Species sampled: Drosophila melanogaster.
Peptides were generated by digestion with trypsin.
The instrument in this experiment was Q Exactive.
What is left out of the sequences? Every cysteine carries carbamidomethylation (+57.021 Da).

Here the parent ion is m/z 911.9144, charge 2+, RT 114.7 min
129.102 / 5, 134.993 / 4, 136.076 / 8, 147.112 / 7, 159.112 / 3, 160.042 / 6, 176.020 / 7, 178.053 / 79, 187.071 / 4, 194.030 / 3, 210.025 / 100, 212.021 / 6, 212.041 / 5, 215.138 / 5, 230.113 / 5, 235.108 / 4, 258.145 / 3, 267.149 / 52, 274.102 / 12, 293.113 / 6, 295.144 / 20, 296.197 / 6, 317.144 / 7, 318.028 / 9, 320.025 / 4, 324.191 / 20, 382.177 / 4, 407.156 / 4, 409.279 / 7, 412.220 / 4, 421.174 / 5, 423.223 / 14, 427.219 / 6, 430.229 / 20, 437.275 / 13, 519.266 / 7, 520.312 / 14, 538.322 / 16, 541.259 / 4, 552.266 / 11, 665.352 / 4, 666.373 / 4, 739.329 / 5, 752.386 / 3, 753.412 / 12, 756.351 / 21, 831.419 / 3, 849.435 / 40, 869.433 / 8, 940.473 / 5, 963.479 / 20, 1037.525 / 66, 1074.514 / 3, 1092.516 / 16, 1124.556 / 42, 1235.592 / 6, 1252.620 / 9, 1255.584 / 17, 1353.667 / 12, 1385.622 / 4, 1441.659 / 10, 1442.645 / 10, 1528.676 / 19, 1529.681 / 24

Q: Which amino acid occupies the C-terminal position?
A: Lysine, symbol K.

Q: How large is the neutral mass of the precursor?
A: It comes to 1821.814 Da, via (m/z − 1.00728) × 2.

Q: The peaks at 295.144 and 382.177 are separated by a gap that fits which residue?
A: Measured gap 87.033 versus residue mass 87.032: a match to serine (S).

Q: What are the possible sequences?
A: FFSGEYENPSLEFEK
How sure: 0.99

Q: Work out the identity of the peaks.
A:
mz,ion
129.10,y(1)-H2O
136.08,Y immonium
147.11,y(1)
258.15,y(2)-H2O
267.15,a(2)
274.10,int. SGE
295.14,b(2)
382.18,b(3)
407.16,int. YEN
412.22,int. NPSL
421.17,int. FSGE
423.22,y(3)
427.22,int. PSLE
552.27,y(4)
665.35,y(5)
752.39,y(6)
831.42,y(7)-H2O
849.44,y(7)
963.48,y(8)
1074.51,y(9)-H2O
1092.52,y(9)
1255.58,y(10)
1441.66,y(12)
1528.68,y(13)
1529.68,y(13) iso1